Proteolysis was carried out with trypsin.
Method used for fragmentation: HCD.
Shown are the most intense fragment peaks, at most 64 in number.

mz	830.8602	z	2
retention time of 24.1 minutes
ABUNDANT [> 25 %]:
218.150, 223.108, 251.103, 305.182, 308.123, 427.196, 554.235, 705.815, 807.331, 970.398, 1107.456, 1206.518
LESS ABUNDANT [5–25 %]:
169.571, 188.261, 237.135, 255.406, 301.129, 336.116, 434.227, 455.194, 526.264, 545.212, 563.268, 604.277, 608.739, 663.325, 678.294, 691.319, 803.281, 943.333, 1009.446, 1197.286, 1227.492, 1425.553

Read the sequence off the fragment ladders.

Taking the precursor at m/z 830.8602 with its charge of 2+, we get a neutral mass of 1659.706 Da.

Stepping through the y ions from the C-terminus, beginning from water plus a proton (19.018):
y2 218.150: +199.132 = a gap that fits A + K (order open)
y3 305.182: +87.032 = S
y4 434.227: +129.045 = E
y5 563.268: +129.041 = E
y6 678.294: +115.026 = D
y7 807.331: +129.037 = E
y8 970.398: +163.067 = Y
y9 1107.456: +137.058 = H
y10 1206.518: +99.062 = V
Remaining mass between the last y ion and MH+: 454.20 = unidentified residues

b series read N-terminus first; origin at a proton (1.007):
b2 251.103: +250.096 = a gap that fits S + Y (order open)
b3 308.123: +57.020 = G
b4 455.194: +147.071 = F
b6 691.319: +236.125 = a gap that fits H + V (order open)
b? 1227.492: +536.173 = unidentified residues

Result: [250.096 Da]GFVHYEDEES[199.132 Da], incomplete where a mass is shown.

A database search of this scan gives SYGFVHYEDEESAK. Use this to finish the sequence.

250.096 Da is SY, whose residues add up to 250.095.
199.132 Da is AK, whose residues add up to 199.132.
Total: 1659.705 Da calculated, 1659.706 Da from the precursor.

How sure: very strong
Matched peaks: 218.15 -> y2, 223.11 -> a2, 237.14 -> int. VH, 251.10 -> b2, 301.13 -> int. HY, 305.18 -> y3, 308.12 -> b3, 427.20 -> a4, 434.23 -> y4, 455.19 -> b4, 554.24 -> y9(2+), 563.27 -> y5, 663.33 -> a6, 678.29 -> y6, 691.32 -> b6, 705.82 -> y12(2+), 807.33 -> y7, 970.40 -> y8, 1107.46 -> y9, 1206.52 -> y10, 1227.49 -> b10, 1425.55 -> b12-H2O